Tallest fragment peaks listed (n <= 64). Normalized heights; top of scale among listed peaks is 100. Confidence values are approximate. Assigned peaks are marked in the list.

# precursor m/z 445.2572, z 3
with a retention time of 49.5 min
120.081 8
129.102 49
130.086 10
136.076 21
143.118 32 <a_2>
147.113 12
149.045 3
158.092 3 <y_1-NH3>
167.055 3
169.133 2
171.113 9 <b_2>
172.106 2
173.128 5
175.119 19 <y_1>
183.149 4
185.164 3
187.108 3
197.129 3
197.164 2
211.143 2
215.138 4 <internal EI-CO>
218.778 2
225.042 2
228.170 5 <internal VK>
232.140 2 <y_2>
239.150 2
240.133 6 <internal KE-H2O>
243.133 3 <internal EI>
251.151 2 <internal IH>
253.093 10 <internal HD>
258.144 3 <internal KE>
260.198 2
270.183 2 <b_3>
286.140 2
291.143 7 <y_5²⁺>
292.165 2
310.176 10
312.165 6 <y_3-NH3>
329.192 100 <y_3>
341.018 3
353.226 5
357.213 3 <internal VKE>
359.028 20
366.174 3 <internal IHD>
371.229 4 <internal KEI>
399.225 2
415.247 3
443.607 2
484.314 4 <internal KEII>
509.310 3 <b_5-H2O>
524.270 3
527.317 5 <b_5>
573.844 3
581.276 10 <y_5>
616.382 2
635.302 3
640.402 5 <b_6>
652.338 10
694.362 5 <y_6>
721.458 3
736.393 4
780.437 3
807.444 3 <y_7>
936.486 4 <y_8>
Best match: GLVKEIIHDPGR
Match probability: 99%
Elemental formula: C59H100N18O17
Matched intensity: 54%
Cleavages seen: 9 of 11
Measured neutral mass: 1332.750 Da
Residues the ladder does not order: G1-L2, H8-D9

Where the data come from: Protein cleavage by trypsin. Acquisition: HCD on Q Exactive.